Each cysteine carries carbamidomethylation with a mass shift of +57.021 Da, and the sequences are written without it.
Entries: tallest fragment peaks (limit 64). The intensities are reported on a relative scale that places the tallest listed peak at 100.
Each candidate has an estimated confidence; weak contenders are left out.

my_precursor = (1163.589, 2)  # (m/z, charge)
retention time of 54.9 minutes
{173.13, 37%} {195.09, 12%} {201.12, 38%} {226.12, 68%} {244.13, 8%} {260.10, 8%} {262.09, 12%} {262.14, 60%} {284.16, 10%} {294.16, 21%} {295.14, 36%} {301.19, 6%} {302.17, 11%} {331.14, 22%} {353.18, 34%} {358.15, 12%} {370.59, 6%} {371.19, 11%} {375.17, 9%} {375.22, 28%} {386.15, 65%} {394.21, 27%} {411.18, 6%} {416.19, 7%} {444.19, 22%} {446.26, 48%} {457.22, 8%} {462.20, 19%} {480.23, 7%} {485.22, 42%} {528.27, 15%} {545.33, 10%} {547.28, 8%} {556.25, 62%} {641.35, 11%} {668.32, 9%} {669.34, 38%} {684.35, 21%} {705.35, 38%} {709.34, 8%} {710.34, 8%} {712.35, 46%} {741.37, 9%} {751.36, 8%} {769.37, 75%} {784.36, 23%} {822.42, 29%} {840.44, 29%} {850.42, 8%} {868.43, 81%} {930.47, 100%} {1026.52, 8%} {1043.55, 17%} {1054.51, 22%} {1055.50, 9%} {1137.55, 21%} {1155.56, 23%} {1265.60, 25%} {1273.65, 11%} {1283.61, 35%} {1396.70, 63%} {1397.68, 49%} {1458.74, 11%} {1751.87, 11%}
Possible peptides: {"SITCIHGVWTQLPQCVAIDK": 0.99}
Formula: C102H164N28O30S2
Monoisotopic mass: 2325.1610 Da
Matched intensity: 80%
Stretches of unproven order: S1-I2, P13-Q14, D19-K20
Explained peaks:
173.13: a2
195.09: int HG
201.12: b2
226.12: int PQ
244.13: y2-H2O
260.10: int CV
262.09: int TC
262.14: y2
284.16: b3-H2O
294.16: int HGV
302.17: b3
331.14: int CVA
375.22: y3
386.15: int PQC
411.18: int CIH
416.19: int WTQ
444.19: b4-H2O
446.26: y4
462.20: b4
480.23: int HGVW
485.22: int PQCV
545.33: y5
556.25: int PQCVA
669.34: int PQCVAI
684.35: a6
705.35: y6
712.35: b6
741.37: a7
751.36: b7-H2O
769.37: b7
840.44: a8
850.42: b8-H2O
868.43: b8
930.47: y8
1026.52: y9-NH3
1043.55: y9
1054.51: b9
1137.55: b10-H2O
1155.56: b10
1265.60: b11-H2O
1283.61: b11
1396.70: b12
1458.74: y12
1751.87: y15

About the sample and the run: This one is from Homo sapiens. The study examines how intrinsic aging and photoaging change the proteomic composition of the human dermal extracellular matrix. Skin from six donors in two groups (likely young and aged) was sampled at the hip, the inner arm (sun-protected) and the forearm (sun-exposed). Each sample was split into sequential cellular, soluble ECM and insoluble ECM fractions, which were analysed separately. Recorded for this sample: material: skin, forearm (sun-exposed); extract: cellular fraction (NaCl/CHAPS). enzyme=trypsin. Instrument | LTQ Orbitrap Velos.